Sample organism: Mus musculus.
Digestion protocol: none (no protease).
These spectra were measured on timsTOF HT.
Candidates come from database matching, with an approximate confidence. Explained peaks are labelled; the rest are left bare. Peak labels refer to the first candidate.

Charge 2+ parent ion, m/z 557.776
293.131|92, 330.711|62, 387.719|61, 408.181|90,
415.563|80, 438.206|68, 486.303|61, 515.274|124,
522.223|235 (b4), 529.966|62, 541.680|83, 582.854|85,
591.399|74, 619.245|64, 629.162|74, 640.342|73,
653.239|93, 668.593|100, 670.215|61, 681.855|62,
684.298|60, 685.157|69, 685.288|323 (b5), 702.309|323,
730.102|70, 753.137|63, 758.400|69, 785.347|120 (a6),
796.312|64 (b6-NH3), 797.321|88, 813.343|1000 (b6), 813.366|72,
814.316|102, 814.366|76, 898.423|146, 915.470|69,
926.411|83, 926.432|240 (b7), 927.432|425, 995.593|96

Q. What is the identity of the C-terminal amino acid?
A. That is glycine (G).

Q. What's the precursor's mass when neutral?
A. The value is 1113.537 Da, the product of (m/z − 1.00728) and 2.

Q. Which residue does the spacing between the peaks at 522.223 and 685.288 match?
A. Here the gap is 163.065, a match for tyrosine (Y) with its residue mass of 163.063.

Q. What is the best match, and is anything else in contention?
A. KDDYYQILG - 98%

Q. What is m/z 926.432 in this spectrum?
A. The identity of the m/z 926.432 peak is b7: the first 7 residues (KDDYYQI), charge 1+.

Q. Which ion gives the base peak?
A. The m/z 813.343 peak is b6, meaning the first 6 residues (KDDYYQ), charge 1+.

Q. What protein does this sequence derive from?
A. DnaJ homolog subfamily A member 3, mitochondrial (Dnaja3, Q99M87), residues 91 to 99.